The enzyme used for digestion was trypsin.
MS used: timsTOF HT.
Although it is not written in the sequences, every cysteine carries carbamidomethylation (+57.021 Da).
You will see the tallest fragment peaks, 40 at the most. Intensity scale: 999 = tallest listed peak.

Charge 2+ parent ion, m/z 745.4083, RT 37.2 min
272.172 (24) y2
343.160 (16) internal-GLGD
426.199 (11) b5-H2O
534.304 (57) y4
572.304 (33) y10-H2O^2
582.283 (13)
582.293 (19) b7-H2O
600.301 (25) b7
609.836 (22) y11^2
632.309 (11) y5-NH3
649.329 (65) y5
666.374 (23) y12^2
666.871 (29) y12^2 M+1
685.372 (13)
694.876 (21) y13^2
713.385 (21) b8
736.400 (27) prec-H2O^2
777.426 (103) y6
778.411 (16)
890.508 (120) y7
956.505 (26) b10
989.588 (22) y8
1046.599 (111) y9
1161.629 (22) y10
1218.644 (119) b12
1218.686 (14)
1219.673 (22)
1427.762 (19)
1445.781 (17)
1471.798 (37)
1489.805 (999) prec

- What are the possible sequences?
  #1 TGLGDGVIKDYVPR, 99%